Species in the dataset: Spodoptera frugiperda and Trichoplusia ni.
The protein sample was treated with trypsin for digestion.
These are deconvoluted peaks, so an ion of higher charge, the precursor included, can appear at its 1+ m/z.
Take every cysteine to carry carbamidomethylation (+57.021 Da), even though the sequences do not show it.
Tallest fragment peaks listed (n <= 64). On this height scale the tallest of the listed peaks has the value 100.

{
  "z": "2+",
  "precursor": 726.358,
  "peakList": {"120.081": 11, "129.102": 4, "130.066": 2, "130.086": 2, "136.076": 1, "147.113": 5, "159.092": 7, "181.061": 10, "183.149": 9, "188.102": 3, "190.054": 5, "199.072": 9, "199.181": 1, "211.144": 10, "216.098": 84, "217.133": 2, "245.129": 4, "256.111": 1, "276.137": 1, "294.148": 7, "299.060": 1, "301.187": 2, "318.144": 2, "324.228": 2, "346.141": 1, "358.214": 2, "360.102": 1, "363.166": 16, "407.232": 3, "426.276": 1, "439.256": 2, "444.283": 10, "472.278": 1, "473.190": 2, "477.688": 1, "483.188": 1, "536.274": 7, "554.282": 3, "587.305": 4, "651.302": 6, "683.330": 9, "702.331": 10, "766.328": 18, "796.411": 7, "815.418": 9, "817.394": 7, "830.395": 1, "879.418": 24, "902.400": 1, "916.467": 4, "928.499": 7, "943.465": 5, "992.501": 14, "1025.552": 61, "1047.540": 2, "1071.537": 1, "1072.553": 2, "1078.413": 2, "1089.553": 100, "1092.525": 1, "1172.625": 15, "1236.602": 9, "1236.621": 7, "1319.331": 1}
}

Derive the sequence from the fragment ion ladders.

With m/z 726.358 and charge 2+, the precursor has a neutral mass of 1450.701 Da.

The y ions, taken from the C-terminus, build up from water plus a proton (19.018):
y1 147.113: +128.095 = K
y2 294.148: +147.035 = M(+15.99)
y3 407.232: +113.084 = L/I
y4 536.274: +129.042 = E
y5 651.302: +115.028 = D
y6 766.328: +115.026 = D
y7 879.418: +113.090 = L/I
y8 992.501: +113.083 = L/I
y9 1089.553: +97.052 = P
y10 1236.621: +147.068 = F
The gap from the last y ion to the whole peptide (MH+) is 215.09, which corresponds to possibly N + T, or Q + S (order not shown)

b series from the N-terminal end, starting value H+ (1.007):
b2 216.098: +215.091 = possibly N + T, or Q + S (order not shown)
b3 363.166: +147.068 = F

These singly charged ions give only part of the sequence: (215.091 Da)FPLLDDELM[Oxidation]K. L stands for leucine or isoleucine, which have the same mass.

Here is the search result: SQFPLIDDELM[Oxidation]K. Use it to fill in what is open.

215.091 = SQ (calculated 215.091)
Its calculated mass is 1450.701 Da, and the precursor gives 1450.701.

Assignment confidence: almost certain, 99%
Fragment ions: imm(F) at 120.081, y1-H2O at 129.102, y1-NH3 at 130.086, y1 at 147.113, internal PL-CO at 183.149, a2 at 188.102, b2-NH3 at 199.072, internal PL at 211.144, b2 at 216.098, internal FP-CO at 217.133, internal FP at 245.129, y2-H2O at 276.137, y2 at 294.148, internal PLI at 324.228, b3-NH3 at 346.141, internal FPL at 358.214, internal DDE at 360.102, b3 at 363.166, y3 at 407.232, internal PLID at 439.256, y4-CH4SO at 472.278, internal IDDE at 473.190, y4 at 536.274, internal PLIDD at 554.282, y5-CH4SO at 587.305, y5 at 651.302, internal PLIDDE at 683.330, y6-CH4SO at 702.331, y6 at 766.328, y7-CH4SO at 815.418, y7 at 879.418, y8-CH4SO at 928.499, y8 at 992.501, y9-CH4SO at 1025.552, y9-H2O at 1071.537, y9 at 1089.553, y10-CH4SO at 1172.625, y10 at 1236.621